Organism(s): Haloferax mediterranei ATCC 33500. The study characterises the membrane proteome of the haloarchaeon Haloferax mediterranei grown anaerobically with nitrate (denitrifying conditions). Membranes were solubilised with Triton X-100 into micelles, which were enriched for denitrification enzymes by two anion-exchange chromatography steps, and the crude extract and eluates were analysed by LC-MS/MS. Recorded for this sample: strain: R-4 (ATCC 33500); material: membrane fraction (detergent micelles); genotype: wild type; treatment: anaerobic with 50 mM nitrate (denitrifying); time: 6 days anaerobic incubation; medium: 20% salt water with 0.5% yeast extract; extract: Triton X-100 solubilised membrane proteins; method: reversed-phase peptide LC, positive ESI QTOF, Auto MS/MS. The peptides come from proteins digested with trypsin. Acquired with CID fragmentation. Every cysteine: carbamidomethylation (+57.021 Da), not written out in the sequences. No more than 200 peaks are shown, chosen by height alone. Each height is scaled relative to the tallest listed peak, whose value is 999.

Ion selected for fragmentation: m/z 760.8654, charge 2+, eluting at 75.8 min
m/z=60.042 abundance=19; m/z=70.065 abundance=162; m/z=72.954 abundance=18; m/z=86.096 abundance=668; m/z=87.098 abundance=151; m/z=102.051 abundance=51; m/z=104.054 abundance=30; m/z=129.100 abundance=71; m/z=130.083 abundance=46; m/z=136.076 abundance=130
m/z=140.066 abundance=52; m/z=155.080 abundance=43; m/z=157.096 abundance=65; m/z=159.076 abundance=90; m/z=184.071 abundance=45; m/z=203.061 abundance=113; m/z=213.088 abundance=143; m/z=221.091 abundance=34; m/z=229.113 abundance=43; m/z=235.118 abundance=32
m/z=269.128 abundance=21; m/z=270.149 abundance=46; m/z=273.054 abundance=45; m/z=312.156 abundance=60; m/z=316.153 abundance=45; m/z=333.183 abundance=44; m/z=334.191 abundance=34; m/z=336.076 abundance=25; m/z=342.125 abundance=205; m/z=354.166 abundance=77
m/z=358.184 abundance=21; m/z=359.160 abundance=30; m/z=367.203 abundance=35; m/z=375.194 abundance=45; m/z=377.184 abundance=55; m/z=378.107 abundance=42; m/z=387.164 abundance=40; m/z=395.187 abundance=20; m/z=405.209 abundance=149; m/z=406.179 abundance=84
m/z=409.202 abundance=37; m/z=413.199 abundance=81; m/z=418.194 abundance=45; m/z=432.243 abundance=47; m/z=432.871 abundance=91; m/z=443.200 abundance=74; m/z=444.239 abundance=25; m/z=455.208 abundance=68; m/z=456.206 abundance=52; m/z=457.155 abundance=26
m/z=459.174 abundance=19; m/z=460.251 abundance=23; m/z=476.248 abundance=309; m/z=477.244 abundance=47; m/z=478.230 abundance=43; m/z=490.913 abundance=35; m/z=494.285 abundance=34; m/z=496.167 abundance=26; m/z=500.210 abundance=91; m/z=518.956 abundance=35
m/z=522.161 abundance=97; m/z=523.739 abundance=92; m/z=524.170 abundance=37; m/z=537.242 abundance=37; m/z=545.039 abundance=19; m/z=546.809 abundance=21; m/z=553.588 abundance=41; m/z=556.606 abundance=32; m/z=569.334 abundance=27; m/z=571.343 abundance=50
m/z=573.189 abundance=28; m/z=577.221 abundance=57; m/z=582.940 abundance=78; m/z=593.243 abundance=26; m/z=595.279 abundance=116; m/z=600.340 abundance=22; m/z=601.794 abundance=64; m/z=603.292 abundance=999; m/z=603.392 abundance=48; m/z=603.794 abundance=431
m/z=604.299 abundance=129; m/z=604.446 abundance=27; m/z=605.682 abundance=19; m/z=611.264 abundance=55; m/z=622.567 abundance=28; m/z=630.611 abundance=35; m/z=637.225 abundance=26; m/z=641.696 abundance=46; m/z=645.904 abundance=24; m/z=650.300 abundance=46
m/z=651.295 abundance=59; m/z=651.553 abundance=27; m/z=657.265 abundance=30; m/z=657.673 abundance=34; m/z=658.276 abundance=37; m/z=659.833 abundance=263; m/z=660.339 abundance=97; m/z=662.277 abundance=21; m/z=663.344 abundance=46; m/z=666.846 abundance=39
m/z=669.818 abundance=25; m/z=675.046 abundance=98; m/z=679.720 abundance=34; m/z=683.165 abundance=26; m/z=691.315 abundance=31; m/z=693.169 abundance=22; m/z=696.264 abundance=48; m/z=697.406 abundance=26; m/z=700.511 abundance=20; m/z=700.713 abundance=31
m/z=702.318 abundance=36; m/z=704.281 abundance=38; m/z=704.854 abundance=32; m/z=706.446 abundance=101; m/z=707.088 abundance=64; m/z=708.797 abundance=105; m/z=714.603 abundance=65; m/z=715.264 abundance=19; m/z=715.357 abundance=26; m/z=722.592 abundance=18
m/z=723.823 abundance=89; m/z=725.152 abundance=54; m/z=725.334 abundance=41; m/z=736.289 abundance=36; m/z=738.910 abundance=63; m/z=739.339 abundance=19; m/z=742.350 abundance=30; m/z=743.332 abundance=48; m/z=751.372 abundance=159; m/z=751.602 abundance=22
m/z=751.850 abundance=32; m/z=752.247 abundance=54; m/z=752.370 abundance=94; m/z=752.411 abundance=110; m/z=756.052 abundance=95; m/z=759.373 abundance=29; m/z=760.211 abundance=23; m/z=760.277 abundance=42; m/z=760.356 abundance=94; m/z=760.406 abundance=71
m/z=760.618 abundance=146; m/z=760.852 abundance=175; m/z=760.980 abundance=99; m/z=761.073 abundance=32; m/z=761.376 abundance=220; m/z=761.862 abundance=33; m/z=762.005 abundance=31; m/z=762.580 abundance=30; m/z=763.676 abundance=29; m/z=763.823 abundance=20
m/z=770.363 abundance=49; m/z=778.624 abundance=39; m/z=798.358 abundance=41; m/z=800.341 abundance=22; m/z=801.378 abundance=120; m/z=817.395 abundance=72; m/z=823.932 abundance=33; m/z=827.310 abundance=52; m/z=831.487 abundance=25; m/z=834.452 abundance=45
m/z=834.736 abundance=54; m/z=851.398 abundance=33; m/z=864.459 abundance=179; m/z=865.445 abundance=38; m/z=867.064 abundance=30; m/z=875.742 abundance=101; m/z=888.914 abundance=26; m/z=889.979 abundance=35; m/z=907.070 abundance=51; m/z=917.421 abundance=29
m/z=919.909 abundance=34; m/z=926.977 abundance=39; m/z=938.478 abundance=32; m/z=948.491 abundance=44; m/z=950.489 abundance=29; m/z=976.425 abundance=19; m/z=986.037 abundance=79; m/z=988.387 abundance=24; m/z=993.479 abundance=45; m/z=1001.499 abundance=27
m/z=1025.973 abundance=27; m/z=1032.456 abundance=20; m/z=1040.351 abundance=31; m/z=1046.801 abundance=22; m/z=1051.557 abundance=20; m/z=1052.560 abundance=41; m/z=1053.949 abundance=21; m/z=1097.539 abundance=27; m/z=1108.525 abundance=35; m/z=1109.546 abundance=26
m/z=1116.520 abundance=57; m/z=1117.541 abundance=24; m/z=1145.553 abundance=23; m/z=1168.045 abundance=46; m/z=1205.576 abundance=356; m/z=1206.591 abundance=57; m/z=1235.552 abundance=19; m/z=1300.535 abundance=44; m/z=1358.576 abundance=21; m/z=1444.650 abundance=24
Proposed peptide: SDLPDELFQATER (confidence 0.99)
Chemical formula: C65H101N17O25
Monoisotopic mass: 1519.7155 Da
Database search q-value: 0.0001
From protein: Uncharacterized protein (HFX_2086, I3R6B7)
Organism: Haloferax mediterranei
Order not shown by the fragments: S1-D2, D5-E6, T11-R13
Interpreted peaks:
- imm P, 70.07
- imm L/I, 86.10
- imm L/I 13C, 87.10
- b3+, 316.15
- y3+, 405.21
- b4+, 413.20
- LFQA internal, 460.25
- y4+, 476.25
- y10++, 603.29
- y10++ 13C, 603.79
- y10++ 13C2, 604.30
- b6+, 657.27
- y11++, 659.83
- y11++ 13C, 660.34
- y6+, 751.37
- parent-H2O++, 751.85
- b7+, 770.36
- y7+, 864.46
- b8+, 917.42
- y9+, 1108.53
- b10+, 1116.52
- y10+, 1205.58